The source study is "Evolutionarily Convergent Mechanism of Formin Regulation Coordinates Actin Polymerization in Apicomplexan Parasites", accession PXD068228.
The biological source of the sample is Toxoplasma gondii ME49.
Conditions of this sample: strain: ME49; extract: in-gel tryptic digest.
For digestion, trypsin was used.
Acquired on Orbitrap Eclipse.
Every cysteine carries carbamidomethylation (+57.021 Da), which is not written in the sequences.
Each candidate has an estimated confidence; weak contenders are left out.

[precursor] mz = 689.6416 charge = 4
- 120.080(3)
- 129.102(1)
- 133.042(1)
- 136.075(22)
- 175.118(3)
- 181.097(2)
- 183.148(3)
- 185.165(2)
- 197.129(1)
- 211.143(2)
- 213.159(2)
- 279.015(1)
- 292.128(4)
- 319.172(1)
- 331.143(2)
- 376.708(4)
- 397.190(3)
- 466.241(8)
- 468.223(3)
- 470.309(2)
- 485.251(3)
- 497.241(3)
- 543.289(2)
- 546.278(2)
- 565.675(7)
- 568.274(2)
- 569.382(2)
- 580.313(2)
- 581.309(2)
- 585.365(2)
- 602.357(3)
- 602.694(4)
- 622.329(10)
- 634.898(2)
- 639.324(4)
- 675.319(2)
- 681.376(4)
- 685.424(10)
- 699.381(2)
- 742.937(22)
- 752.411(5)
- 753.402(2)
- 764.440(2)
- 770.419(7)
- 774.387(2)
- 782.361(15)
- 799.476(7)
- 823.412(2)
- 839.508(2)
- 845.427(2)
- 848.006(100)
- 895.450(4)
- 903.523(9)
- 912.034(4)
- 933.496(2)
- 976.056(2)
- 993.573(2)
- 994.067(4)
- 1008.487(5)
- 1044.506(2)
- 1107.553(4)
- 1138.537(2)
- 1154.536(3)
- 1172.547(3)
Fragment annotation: immonium Y 136.08, y1 175.12, int(PI-CO) 183.15, int(VP) 197.13, int(PI) 211.14, int(YQ) 292.13, b3-NH3 397.19, b4-NH3 468.22, y4 470.31, b4 485.25, y15+++ 565.68, y5 569.38, b5-NH3 581.31, y10++ 585.37, y11++ 634.90, b6-H2O 681.38, y12++ 685.42, b6 699.38, y13++ 742.94, b7-H2O 752.41, b7-NH3 753.40, b7 770.42, y14++ 799.48, y15++ 848.01, y16-NH3++ 903.52, y16++ 912.03, y17++ 993.57, y17++ iso1 994.07, b9-NH3 1044.51
Possible sequences:
1) QWVAITAYQPIDTVTK[Trimethyl]TVEVPVVR (more likely than not, 80%)